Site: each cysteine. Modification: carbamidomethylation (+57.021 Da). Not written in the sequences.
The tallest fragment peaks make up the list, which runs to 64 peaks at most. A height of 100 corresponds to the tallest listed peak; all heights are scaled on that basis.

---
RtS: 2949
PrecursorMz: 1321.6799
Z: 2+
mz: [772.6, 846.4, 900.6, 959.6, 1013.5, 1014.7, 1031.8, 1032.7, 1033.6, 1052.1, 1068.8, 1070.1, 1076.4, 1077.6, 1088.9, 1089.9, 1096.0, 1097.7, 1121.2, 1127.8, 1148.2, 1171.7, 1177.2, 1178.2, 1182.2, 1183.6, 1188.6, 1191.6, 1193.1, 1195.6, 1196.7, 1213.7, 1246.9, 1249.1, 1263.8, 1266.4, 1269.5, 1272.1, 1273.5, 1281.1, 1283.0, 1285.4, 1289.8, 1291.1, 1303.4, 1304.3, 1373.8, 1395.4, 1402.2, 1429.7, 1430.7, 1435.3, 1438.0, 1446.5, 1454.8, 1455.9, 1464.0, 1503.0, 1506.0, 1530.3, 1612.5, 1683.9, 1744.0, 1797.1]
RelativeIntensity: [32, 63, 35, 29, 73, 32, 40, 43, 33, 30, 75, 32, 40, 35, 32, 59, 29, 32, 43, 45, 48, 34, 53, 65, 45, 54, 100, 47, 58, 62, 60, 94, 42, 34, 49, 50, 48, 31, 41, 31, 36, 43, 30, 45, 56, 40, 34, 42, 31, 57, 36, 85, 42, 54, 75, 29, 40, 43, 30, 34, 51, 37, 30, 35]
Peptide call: KLEGDSTDLNDQIAELQAQIAELK
Confidence: 0.90
Mods: none
Calculated monoisotopic mass: 2641.3447 Da
Source protein: Myosin-9 (MYH9, F6X485)
Position in protein: 1073-1096
Protein's organism: Equus caballus
Residues whose order the peaks leave open: K1-D8, N10-D11, Q12-I13, A14-E15, A18-K24
Fragment matches: 1188.6 = b11, 1213.7 = y11, 1454.8 = y13, 1013.5 = y9, 846.4 = b8, 1429.7 = b13, 1683.9 = y15, 1430.7 = b13 iso1, 900.6 = y8, 1797.1 = y16, 1014.7 = y9 iso1, 772.6 = y7, 959.6 = b9, 1455.9 = y13 iso1

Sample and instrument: This one is from Equus caballus. Digestion protease: trypsin. The instrument used was Orbitrap Fusion. Expect fragment mass errors of up to 0.5 m/z.